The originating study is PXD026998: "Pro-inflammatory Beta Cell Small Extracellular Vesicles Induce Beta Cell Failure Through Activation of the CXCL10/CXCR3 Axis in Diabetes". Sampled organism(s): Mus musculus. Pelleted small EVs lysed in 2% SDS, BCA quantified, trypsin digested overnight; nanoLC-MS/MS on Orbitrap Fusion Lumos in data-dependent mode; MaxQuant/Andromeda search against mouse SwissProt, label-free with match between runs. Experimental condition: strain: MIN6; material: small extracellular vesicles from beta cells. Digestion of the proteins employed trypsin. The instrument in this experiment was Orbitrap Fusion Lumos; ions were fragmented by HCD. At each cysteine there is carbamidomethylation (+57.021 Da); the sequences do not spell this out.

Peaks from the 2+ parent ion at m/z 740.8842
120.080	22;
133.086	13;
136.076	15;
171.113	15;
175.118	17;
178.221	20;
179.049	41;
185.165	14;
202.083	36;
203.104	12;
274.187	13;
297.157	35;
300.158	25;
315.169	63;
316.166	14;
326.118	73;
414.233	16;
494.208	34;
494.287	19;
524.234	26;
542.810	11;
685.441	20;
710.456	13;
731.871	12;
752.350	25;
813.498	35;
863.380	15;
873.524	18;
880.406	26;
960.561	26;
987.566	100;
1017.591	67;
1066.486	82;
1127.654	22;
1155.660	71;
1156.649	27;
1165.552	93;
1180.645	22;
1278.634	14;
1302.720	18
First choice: VRVELLYNPAFC [99%]
Modified residues: only the fixed ones; Molecular formula: C68H105N17O18S; Calculated monoisotopic mass: 1479.7544 Da; Mass error: -0.4 ppm; Share of listed intensity explained: 38%; Cleavages seen: 6 of 11; Neutral mass: 1479.754 Da; Specificity: one end was not made by the enzyme
Peak assignments:
* 987.566 = b8
* 326.118 = y2
* 1155.660 = b10
* 179.049 = y1
* 494.208 = y4
* 120.080 = imm(F)
* 1127.654 = a10
* 494.287 = b8^2
* 873.524 = b7
* 1302.720 = b11
* 136.076 = imm(Y)
* 316.166 = internal PAF
* 710.456 = b6
* 542.810 = b9^2